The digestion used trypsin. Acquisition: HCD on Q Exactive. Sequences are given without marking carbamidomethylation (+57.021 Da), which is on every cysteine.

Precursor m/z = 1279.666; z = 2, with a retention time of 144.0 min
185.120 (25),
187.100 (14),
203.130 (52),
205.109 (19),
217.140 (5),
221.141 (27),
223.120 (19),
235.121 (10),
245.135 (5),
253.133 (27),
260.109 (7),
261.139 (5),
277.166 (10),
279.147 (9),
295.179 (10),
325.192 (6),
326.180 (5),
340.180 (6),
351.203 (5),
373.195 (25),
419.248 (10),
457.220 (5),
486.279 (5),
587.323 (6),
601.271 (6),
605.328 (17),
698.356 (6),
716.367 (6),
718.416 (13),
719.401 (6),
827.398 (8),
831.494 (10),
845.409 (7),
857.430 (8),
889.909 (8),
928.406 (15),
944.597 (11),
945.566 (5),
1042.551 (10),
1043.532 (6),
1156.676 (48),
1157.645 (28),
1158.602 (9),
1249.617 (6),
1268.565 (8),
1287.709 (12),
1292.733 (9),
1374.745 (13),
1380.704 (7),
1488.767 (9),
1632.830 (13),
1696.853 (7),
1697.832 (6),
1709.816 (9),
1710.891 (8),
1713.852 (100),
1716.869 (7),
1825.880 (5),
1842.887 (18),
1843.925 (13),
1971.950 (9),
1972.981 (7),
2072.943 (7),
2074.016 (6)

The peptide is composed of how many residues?
21 amino acid residues.

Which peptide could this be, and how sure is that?
* LMQLTEEPQNSMPDIIIWMIR | secure

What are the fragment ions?
m/z 217.140: a2
m/z 245.135: b2
m/z 260.109: internal MQ
m/z 373.195: b3
m/z 419.248: y3
m/z 486.279: b4
m/z 587.323: b5
m/z 605.328: y4
m/z 698.356: b6-H2O
m/z 716.367: b6
m/z 718.416: y5
m/z 827.398: b7-H2O
m/z 831.494: y6
m/z 845.409: b7
m/z 857.430: y14++
m/z 944.597: y7
m/z 1156.676: y9
m/z 1287.709: y10
m/z 1374.745: y11
m/z 1488.767: y12
m/z 1696.853: y14-NH3
m/z 1709.816: b15-H2O
m/z 1713.852: y14
m/z 1825.880: y15-NH3
m/z 1971.950: y16

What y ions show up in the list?
y3, y4, y5, y6, y7, y9, y10, y11, y12, y14 and y16.

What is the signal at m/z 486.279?
What appears at m/z 486.279 is b4, namely the first 4 residues (LMQL), charge 1+.